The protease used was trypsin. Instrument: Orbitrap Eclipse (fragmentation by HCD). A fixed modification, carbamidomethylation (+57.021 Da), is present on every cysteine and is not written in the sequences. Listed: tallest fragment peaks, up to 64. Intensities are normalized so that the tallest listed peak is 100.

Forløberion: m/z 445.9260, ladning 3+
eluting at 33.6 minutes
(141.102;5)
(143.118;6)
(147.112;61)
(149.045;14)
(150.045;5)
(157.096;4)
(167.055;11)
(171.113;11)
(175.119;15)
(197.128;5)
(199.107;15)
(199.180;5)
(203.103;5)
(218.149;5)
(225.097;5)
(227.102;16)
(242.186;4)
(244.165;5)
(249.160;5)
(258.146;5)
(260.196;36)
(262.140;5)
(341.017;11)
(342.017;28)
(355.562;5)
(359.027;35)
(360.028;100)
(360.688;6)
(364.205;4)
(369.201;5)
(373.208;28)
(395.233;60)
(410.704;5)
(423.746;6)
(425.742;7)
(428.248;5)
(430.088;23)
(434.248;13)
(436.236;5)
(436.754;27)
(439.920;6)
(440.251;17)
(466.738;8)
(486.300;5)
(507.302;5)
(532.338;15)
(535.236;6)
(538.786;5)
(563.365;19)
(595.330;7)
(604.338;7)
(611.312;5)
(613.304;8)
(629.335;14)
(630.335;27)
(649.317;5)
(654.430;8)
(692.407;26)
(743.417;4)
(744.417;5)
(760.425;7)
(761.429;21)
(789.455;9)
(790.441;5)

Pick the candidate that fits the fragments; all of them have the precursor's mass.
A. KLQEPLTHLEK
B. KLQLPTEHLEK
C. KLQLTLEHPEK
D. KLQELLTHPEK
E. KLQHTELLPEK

Candidate E.

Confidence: almost certain
Assigned peaks: 147.112 (y1), 373.208 (y3), 604.338 (y10²⁺), 242.186 (b2), 507.302 (b4), 369.201 (b6²⁺), 425.742 (b7²⁺), 595.330 (b10²⁺), 258.146 (y2-H2O), 538.786 (y9-H2O²⁺), 360.688 (b6-NH3²⁺), 439.920 (prec-H2O³⁺), 440.251 (prec-NH3³⁺)